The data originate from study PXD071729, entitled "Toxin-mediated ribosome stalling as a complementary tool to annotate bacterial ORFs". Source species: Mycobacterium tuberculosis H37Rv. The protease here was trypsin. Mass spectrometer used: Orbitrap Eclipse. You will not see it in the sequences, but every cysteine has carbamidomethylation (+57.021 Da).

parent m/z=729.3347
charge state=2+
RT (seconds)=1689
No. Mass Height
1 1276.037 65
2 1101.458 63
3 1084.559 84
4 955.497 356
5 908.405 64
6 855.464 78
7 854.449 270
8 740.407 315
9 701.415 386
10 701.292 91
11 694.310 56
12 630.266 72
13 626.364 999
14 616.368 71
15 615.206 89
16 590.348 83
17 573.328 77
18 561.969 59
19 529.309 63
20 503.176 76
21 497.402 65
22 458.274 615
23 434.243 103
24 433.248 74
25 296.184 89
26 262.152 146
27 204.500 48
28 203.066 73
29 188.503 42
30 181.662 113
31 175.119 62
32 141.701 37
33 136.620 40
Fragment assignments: 175.119 -> y1, 262.152 -> y2, 458.274 -> y4, 529.309 -> y5, 626.364 -> y6, 740.407 -> y7, 854.449 -> y8, 955.497 -> y9, 203.066 -> b2, 503.176 -> b5
Peptide: SDGNETNNPAPVSR [0.99]
PTMs: none | Chemical formula: C57H92N20O25 | Cleavages seen: 9 of 13 | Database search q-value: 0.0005 | Protein: Biotin-dependent acetyl-/propionyl-coenzyme A carboxylase epsilon subunit (accE5, P96886) | Species: Mycobacterium tuberculosis | Termini: one end was not made by the enzyme | Stretches of unproven order: S1-D2, G3-E5, P11-V12